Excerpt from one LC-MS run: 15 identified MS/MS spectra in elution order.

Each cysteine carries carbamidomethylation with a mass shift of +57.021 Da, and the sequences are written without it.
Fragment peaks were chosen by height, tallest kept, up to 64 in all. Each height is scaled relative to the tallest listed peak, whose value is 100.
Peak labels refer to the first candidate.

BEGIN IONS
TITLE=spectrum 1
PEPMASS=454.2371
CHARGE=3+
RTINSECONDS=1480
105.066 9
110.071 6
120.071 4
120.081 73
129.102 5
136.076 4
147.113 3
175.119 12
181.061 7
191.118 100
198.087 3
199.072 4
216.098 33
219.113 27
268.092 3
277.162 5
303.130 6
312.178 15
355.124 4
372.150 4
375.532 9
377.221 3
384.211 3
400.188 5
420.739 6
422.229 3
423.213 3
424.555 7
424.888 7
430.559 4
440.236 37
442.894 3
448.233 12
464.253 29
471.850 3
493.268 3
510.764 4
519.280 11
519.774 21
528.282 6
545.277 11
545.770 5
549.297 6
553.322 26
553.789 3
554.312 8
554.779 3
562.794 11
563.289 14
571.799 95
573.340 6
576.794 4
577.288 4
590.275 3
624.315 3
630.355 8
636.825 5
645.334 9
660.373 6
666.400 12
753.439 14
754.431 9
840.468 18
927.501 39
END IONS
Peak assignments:
a2: 191.118
y10²⁺: 571.799
imm(F): 120.081
y8: 927.501
y3: 440.236
int SQ: 216.098
y8²⁺: 464.253
b2: 219.113
y4: 553.322
y9-NH3²⁺: 519.774
y7: 840.468
y2: 312.178
y6: 753.439
y10-NH3²⁺: 563.289
prec-H2O³⁺: 448.233
y1: 175.119
y5: 666.400
y9-H2O²⁺: 519.280
y10-H2O²⁺: 562.794
y11²⁺: 645.334
int SQS: 303.130
y9²⁺: 528.282
y7²⁺: 420.739
imm(H): 110.071
y4²⁺: 277.162
y11-NH3²⁺: 636.825
y11³⁺: 430.559
int SQ-H2O: 198.087
y3-H2O: 422.229
y6²⁺: 377.221
y3-NH3: 423.213
Best candidate: AFSQSSSLIQHR 0.99
PTMs: none; Mass error: -0.0 ppm; Explained intensity: 80%

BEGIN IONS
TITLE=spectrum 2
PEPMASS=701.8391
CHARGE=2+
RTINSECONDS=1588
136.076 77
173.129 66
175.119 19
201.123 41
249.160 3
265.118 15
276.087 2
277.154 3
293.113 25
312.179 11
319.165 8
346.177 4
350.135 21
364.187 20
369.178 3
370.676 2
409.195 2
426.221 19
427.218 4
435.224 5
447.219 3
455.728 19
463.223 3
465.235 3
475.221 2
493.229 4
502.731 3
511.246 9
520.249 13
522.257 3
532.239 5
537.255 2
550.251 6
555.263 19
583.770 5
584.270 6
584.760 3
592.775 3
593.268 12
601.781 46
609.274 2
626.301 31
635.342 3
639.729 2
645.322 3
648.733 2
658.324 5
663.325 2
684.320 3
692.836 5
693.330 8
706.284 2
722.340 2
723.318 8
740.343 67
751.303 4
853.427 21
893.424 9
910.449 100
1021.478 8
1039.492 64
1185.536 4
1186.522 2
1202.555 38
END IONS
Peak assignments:
y8: 910.449
imm(Y): 136.076
y6: 740.343
a2: 173.129
y9: 1039.492
y10²⁺: 601.781
b2: 201.123
y10: 1202.555
y5: 626.301
int YE: 293.113
y7: 853.427
int YEG: 350.135
b3: 364.187
y4: 555.263
y3: 426.221
y1: 175.119
y8²⁺: 455.728
int YE-CO: 265.118
y9²⁺: 520.249
y10-NH3²⁺: 593.268
y2: 312.179
y9-H2O²⁺: 511.246
y8-NH3: 893.424
y6-NH3: 723.318
prec-NH3²⁺: 693.330
y9-H2O: 1021.478
b5: 550.251
b5-H2O: 532.239
prec-H2O²⁺: 692.836
y11²⁺: 658.324
y7²⁺: 427.218
y10-NH3: 1185.536
b3-H2O: 346.177
b4: 493.229
a5: 522.257
int LY-CO: 249.160
y10-H2O²⁺: 592.775
a4: 465.235
y8-NH3²⁺: 447.219
int LY: 277.154
b6-H2O: 645.322
y6²⁺: 370.676
b4-H2O: 475.221
y3-NH3: 409.195
y5-NH3: 609.274
y6-H2O: 722.340
y4-H2O: 537.255
Best candidate: SLYEGLNAENHR 0.99
PTMs: none; Mass error: -0.0 ppm; Explained intensity: 94%

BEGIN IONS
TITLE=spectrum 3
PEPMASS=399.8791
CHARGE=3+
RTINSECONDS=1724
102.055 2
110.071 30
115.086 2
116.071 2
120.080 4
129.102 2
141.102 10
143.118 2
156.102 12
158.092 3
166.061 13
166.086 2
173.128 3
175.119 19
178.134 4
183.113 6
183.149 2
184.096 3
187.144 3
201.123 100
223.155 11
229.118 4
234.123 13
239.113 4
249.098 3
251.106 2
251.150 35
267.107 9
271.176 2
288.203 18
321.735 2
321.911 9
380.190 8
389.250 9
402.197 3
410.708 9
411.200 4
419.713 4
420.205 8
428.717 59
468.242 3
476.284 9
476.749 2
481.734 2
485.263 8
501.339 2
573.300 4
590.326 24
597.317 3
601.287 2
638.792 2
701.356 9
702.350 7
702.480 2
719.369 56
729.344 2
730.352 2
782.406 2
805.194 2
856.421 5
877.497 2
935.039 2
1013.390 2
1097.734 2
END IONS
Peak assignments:
a2: 201.123
y7²⁺: 428.717
y6: 719.369
int LH: 251.150
imm(H): 110.071
y5: 590.326
y1: 175.119
y2: 288.203
int LH-CO: 223.155
int HE: 267.107
y3: 389.250
y4: 476.284
y6-H2O: 701.356
y7-NH3²⁺: 420.205
y8²⁺: 485.263
int LHE: 380.190
y7: 856.421
y7-H2O²⁺: 419.713
int HE-CO: 239.113
y5-NH3: 573.300
b2: 229.118
int HE-H2O: 249.098
y1-NH3: 158.092
y8-NH3²⁺: 476.749
y2-NH3: 271.176
imm(E): 102.055
Best candidate: DILHENSTLR 0.99
PTMs: none; Mass error: +0.4 ppm; Explained intensity: 75%

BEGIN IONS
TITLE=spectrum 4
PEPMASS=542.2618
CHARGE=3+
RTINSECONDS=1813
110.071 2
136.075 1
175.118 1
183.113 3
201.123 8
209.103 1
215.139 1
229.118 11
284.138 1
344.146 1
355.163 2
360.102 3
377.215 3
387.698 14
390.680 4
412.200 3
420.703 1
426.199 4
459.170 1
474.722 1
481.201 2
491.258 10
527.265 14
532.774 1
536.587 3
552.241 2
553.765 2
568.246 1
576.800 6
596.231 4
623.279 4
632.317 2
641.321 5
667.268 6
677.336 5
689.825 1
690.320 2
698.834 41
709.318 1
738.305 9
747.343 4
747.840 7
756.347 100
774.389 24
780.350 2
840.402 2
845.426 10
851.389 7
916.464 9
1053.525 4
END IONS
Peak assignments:
y13²⁺: 756.347
y12²⁺: 698.834
y6: 774.389
y9²⁺: 527.265
y6²⁺: 387.698
b2: 229.118
y7: 845.426
y4: 491.258
y8: 916.464
a2: 201.123
b8: 851.389
y13-NH3²⁺: 747.840
y10²⁺: 576.800
y11²⁺: 641.321
y5: 677.336
b8²⁺: 426.199
b7²⁺: 390.680
y9: 1053.525
y13-H2O²⁺: 747.343
y3: 377.215
prec-NH3³⁺: 536.587
int DDE: 360.102
b6²⁺: 355.163
imm(H): 110.071
b7: 780.350
y12-NH3²⁺: 690.320
int DEVH: 481.201
y11-H2O²⁺: 632.317
b6: 709.318
int PW: 284.138
b9²⁺: 474.722
b3: 344.146
int HA: 209.103
y12-H2O²⁺: 689.825
y1: 175.118
int DDEV: 459.170
Best candidate: IDDEVHAAPWNTTR 0.99
PTMs: none; Mass error: -0.3 ppm; Explained intensity: 89%

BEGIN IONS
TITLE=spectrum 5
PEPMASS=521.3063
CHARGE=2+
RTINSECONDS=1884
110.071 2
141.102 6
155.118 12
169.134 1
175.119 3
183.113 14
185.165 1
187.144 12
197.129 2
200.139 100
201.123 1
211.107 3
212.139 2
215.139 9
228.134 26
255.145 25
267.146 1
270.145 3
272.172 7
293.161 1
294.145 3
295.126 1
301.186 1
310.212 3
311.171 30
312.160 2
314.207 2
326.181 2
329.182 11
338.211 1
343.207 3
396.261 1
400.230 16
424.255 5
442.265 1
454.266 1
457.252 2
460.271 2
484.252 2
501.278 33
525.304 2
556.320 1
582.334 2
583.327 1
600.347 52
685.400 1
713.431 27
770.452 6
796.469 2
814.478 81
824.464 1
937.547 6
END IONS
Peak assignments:
a2: 200.139
y8: 814.478
y6: 600.347
y5: 501.278
b3-H2O: 311.171
y7: 713.431
b2: 228.134
y2-NH3: 255.145
y4: 400.230
int VT-H2O: 183.113
int IT-CO: 187.144
b3: 329.182
int IT: 215.139
y2: 272.172
b4-H2O: 424.255
y1: 175.119
b2-NH3: 211.107
y3: 343.207
y3-NH3: 326.181
int TIV: 314.207
y8-H2O: 796.469
y5-NH3: 484.252
int IT-H2O: 197.129
y6-H2O: 582.334
a3: 301.186
int VT: 201.123
b4: 442.265
Best candidate: NITIVTGAPR 0.99
PTMs: none; Mass error: +0.2 ppm; Explained intensity: 88%

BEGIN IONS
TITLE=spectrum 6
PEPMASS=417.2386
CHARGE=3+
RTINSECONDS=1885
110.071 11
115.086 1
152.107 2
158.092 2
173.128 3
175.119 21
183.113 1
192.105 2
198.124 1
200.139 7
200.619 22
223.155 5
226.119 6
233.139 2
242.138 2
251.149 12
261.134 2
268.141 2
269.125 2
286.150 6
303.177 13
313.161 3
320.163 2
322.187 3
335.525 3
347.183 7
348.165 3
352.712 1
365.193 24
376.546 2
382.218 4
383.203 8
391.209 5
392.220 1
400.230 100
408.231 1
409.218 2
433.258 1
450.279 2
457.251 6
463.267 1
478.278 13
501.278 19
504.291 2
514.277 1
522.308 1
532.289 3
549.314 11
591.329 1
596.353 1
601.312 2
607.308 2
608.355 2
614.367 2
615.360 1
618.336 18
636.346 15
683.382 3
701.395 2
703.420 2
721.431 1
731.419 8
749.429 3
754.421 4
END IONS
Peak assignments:
y3: 400.230
b3: 365.193
y3²⁺: 200.619
y1: 175.119
y4: 501.278
b6-H2O: 618.336
b6: 636.346
y2: 303.177
b4: 478.278
int LH: 251.149
b5: 549.314
imm(H): 110.071
y3-NH3: 383.203
b7-H2O: 731.419
a2: 200.139
b3-H2O: 347.183
int PQ: 226.119
y2-NH3: 286.150
int LH-CO: 223.155
y7-H2O: 754.421
y3-H2O: 382.218
int HLA: 322.187
b5-NH3: 532.289
b7: 749.429
b3-NH3: 348.165
y6-H2O: 683.382
y5: 614.367
int HLAS: 409.218
a6: 608.355
y3-NH3²⁺: 192.105
a4: 450.279
y6: 701.395
y4-H2O²⁺: 242.138
y1-NH3: 158.092
int PQ-CO: 198.124
y5-H2O: 596.353
a7: 721.431
Best candidate: NLHLASLTPQR 0.99
PTMs: none; Mass error: +0.1 ppm; Explained intensity: 87%

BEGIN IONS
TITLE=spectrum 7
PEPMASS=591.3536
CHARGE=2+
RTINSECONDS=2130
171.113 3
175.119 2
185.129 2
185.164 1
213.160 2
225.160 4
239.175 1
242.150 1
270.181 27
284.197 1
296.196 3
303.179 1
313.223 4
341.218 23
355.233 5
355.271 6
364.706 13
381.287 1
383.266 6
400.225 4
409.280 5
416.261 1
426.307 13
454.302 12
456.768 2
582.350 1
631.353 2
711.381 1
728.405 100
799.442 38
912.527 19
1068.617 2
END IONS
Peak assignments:
y6: 728.405
y7: 799.442
b3: 270.181
int GVLA: 341.218
y8: 912.527
a5: 426.307
y6²⁺: 364.706
b5: 454.302
b4: 383.266
a4: 355.271
y7²⁺: 400.225
b2: 171.113
y5: 631.353
int VL: 213.160
y10: 1068.617
y8²⁺: 456.768
y1: 175.119
int LA: 185.129
prec-H2O²⁺: 582.350
int QL: 242.150
y6-NH3: 711.381
int VLA: 284.197
int VL-CO: 185.164
y2: 303.179
y3: 416.261
Best candidate: LGVLAPSQLQR 0.99
PTMs: none; Mass error: -0.1 ppm; Explained intensity: 93%

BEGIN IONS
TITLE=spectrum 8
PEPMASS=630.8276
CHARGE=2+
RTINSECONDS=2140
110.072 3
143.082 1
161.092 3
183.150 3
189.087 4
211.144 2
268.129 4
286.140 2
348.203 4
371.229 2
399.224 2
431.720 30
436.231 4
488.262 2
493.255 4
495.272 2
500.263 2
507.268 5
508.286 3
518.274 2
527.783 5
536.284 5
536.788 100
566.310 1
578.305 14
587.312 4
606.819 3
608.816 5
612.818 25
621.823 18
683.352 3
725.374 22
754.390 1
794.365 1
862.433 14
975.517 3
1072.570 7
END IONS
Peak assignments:
y10²⁺: 536.788
y8²⁺: 431.720
y7: 725.374
prec-H2O²⁺: 621.823
y8: 862.433
y6: 578.305
y10: 1072.570
b5: 536.284
y5: 507.268
b3-H2O: 268.129
y11²⁺: 587.312
y4: 436.231
b2: 189.087
int PLH: 348.203
a5: 508.286
y9: 975.517
imm(H): 110.072
a2: 161.092
b6: 683.352
int PL-CO: 183.150
y9²⁺: 488.262
int PL: 211.144
b3: 286.140
b4: 399.224
a4: 371.229
int PLHF: 495.272
b5-H2O: 518.274
int AA: 143.082
b7: 754.390
int PLHFA: 566.310
Best candidate: STPLHFAAGFGR 0.99
PTMs: none; Mass error: -0.4 ppm; Explained intensity: 86%

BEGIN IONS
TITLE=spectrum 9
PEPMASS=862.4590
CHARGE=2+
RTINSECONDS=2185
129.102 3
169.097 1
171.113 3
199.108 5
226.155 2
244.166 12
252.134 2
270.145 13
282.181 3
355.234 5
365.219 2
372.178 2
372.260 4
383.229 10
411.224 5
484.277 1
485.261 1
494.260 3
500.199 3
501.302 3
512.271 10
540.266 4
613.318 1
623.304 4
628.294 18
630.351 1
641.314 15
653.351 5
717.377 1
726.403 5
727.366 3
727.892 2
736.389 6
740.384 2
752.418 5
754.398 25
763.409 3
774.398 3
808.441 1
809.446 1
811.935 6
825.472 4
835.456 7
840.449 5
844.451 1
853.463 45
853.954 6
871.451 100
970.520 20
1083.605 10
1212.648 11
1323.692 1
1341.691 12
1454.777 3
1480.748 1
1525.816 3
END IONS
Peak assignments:
y8: 871.451
b8: 853.463
b7: 754.398
y9: 970.520
int PGSEEK: 628.294
b6: 641.314
b3: 270.145
y2: 244.166
y12: 1341.691
y11: 1212.648
b5: 512.271
y10: 1083.605
b4: 383.229
b8-H2O: 835.456
y15²⁺: 811.935
b7-H2O: 736.389
b2: 199.108
int PALEEL: 653.351
int PALE: 411.224
a7: 726.403
y3-NH3: 355.234
int PALEE: 540.266
a8: 825.472
y3: 372.260
b6-H2O: 623.304
y13: 1454.777
y7: 774.398
b5-H2O: 494.260
int PGSEE: 500.199
y14²⁺: 763.409
int PAL: 282.181
a2: 171.113
y1-H2O: 129.102
y14: 1525.816
y4: 501.302
y13²⁺: 727.892
b3-H2O: 252.134
b4-H2O: 365.219
int LEE: 372.178
y2-H2O: 226.155
y4-NH3: 484.277
int PA: 169.097
b14: 1480.748
y5-NH3: 613.318
y6: 717.377
int LEEL: 485.261
y5: 630.351
Best candidate: TPALEELVPGSEEKPK 0.99
PTMs: none; Mass error: -0.3 ppm; Explained intensity: 94%

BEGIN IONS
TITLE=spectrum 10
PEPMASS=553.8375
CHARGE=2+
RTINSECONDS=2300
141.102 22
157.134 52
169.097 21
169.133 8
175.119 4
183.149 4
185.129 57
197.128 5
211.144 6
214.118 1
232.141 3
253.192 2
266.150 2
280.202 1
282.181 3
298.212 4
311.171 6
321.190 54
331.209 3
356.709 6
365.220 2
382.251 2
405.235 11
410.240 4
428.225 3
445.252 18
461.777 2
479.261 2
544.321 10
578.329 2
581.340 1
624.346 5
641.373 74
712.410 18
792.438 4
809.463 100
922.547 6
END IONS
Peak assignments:
y8: 809.463
y6: 641.373
b2: 185.129
y6²⁺: 321.190
a2: 157.134
int PA-CO: 141.102
int PA: 169.097
y7: 712.410
y4: 445.252
y8²⁺: 405.235
y5: 544.321
int PV-CO: 169.133
int LP: 211.144
y9: 922.547
y7²⁺: 356.709
int PVN: 311.171
int PV: 197.128
y6-NH3: 624.346
y1: 175.119
y8-NH3: 792.438
int LP-CO: 183.149
b3: 298.212
int PVNV: 410.240
int LPA: 282.181
y3: 331.209
y4-NH3: 428.225
y2: 232.141
int PAPVNV: 578.329
int PAPV: 365.220
int PAP: 266.150
y9²⁺: 461.777
int PAPVN: 479.261
b3-H2O: 280.202
int VN: 214.118
Best candidate: AILPAPVNVGR 0.99
PTMs: none; Mass error: -0.3 ppm; Explained intensity: 99%

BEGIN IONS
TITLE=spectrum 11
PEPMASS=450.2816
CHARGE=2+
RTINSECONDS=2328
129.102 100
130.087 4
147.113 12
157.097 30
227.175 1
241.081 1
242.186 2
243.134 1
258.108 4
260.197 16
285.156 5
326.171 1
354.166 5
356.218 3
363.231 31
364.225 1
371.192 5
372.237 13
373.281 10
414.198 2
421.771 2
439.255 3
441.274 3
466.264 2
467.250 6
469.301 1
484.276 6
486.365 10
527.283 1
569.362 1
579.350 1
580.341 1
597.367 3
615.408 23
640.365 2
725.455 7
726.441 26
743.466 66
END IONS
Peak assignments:
a2: 129.102
y6: 743.466
y6-H2O²⁺: 363.231
b2: 157.097
y6-NH3: 726.441
y5: 615.408
y2: 260.197
y6²⁺: 372.237
y1: 147.113
y3: 373.281
y4: 486.365
y6-H2O: 725.455
int QELL: 484.276
int QEL: 371.192
b3: 285.156
y1-NH3: 130.087
int QE: 258.108
int ELL: 356.218
prec-H2O²⁺: 441.274
y7²⁺: 421.771
b4: 414.198
y2-H2O: 242.186
b6: 640.365
b5: 527.283
int EL: 243.134
int ELLL: 469.301
int LL: 227.175
Best candidate: GVQELLLK 0.99
PTMs: none; Mass error: -0.1 ppm; Explained intensity: 93%

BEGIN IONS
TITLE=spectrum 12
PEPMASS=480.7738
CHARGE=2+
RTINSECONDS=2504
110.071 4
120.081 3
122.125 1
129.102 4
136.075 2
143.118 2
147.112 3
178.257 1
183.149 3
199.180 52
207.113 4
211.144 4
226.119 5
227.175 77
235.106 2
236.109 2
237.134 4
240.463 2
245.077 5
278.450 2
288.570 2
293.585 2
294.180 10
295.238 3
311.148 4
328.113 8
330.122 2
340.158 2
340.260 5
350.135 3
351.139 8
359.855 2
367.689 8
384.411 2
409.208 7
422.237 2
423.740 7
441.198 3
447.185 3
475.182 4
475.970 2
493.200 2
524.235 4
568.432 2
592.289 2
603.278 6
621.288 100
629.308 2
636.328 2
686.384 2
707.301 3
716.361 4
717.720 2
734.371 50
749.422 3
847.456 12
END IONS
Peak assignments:
y5: 621.288
b2: 227.175
a2: 199.180
y6: 734.371
y7: 847.456
y2: 294.180
int PDD: 328.113
y6²⁺: 367.689
y3: 409.208
y5-H2O: 603.278
b3: 340.260
y5²⁺: 311.148
y1-H2O: 129.102
int PDDF: 475.182
int IP: 211.144
y4: 524.235
y6-H2O: 716.361
int IPDD: 441.198
imm(F): 120.081
int IP-CO: 183.149
y1: 147.112
Best candidate: LLIPDDFK 0.99
PTMs: none; Mass error: +0.3 ppm; Explained intensity: 80%

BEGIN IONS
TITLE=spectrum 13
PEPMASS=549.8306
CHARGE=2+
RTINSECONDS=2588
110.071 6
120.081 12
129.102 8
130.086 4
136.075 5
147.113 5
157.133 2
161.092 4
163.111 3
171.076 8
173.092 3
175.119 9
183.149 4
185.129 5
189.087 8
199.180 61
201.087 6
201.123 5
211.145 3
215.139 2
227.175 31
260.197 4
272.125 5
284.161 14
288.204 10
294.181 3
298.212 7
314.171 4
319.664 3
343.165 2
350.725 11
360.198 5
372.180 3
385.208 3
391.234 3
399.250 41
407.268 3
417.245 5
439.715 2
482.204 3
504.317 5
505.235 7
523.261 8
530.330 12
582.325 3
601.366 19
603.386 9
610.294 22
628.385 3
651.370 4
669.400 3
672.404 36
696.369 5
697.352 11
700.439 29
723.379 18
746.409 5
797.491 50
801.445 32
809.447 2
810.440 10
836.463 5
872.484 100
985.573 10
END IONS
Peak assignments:
y8: 872.484
a2: 199.180
y6: 672.404
y7: 801.445
b2: 227.175
y5: 601.366
y4: 530.330
y2: 288.204
y9: 985.573
y1: 175.119
b3: 298.212
int AE: 201.087
y3: 417.245
int AEA: 272.125
int LA: 185.129
int LAE: 314.171
int AE-CO: 173.092
int LAEA: 385.208
int LA-CO: 157.133
Best candidate: LLAEAALELR 0.99
PTMs: none; Mass error: +2.0 ppm; Explained intensity: 49%
Another precursor seems to contribute: DLKPQNILLSYANR (3+, m/z 548.97): y3 360.198, y4 523.261, b5 582.325, y5 610.294, b6 696.369, y6 723.379, b7 809.447, y7 836.463

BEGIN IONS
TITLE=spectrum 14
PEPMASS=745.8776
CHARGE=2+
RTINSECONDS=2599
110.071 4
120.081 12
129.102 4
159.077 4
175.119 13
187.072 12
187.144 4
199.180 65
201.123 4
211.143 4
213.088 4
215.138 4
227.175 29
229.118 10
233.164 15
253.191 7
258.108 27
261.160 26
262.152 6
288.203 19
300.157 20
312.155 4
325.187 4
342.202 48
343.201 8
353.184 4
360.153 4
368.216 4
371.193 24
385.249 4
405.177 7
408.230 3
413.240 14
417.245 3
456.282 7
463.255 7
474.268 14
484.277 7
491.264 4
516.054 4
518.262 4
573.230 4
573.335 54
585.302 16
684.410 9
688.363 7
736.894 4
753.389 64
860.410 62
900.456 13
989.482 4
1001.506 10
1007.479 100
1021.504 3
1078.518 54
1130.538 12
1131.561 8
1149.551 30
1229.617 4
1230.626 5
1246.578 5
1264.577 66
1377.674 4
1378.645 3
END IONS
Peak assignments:
y9: 1007.479
y12: 1264.577
a2: 199.180
y8: 860.410
y5: 573.335
y10: 1078.518
b3: 342.202
y11: 1149.551
b2: 227.175
int DAA: 258.108
int LDAA: 371.193
int LDA: 300.157
y2: 288.203
b4: 413.240
y4: 474.268
y1: 175.119
imm(F): 120.081
int DA: 187.072
int LD: 229.118
y6: 688.363
int DAAF: 405.177
a5: 456.282
b5: 484.277
y12-H2O: 1246.578
int DA-CO: 159.077
y13: 1377.674
int LD-CO: 201.123
y3: 417.245
Best candidate: LLDAAFDGDVGEIR 0.99
PTMs: none; Mass error: -0.4 ppm; Explained intensity: 71%

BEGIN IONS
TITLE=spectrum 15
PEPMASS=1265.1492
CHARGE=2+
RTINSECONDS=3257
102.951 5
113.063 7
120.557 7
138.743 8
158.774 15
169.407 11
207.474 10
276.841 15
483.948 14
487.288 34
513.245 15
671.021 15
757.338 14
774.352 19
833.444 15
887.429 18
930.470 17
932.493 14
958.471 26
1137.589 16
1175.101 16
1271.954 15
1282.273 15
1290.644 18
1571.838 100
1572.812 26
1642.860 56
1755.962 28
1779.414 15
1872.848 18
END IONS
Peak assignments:
y17: 1571.838
y18: 1642.860
y5: 487.288
y19: 1755.962
b9: 958.471
b7: 774.352
y14: 1290.644
b8: 887.429
a9: 930.470
y9: 833.444
y10: 932.493
Best candidate: SQDCLGLLAPLASAAEVSSTAPVSGK 0.90
PTMs: only the fixed ones; Mass error: +1.8 ppm; Explained intensity: 57%

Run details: The sample: run type: standard. The technique used to fragment the peptides was HCD. No biological sample was used; the peptides were synthesised.